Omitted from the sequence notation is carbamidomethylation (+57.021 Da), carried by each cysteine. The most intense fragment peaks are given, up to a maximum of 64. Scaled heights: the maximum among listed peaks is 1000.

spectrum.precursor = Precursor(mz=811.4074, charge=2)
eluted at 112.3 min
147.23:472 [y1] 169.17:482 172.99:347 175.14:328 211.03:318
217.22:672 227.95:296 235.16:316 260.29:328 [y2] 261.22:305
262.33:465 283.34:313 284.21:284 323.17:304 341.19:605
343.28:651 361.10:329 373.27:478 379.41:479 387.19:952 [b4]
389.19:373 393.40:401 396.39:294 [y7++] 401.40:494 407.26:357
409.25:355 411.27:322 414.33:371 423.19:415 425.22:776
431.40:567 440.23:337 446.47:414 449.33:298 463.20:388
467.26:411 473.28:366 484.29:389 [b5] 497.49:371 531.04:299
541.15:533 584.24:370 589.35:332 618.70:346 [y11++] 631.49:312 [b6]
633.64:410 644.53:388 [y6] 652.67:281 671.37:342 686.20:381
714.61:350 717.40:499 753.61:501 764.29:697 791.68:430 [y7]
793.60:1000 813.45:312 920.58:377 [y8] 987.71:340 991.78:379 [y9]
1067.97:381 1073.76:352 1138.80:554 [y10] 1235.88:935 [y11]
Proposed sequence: VGDDPFAEFALAEIK
Chance of being right: 0.99
PTMs: none
Formula: C75H112N16O24
Precursor error: -2.0 ppm
Bond coverage: 8 of 14
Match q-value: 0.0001
Organism: Deinococcus radiodurans
Observed mass: 1620.800 Da
Order not shown by the fragments: V1-D4, A10-E13

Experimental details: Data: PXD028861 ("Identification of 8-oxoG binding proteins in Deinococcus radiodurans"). The specimen is from Deinococcus radiodurans R1 = ATCC 13939 = DSM 20539. The sample: strain: R1 (ATCC 13939); material: whole-cell lysate; genotype: wild type; treatment: 8-oxoG-modified RNA bait; medium: TGY; time: harvested at OD600 0.8; extract: RNA affinity pull-down eluate. Protein digestion was performed with trypsin. How were the ions fragmented? By HCD. Fragments were measured at unit resolution, so match them within 0.5 m/z.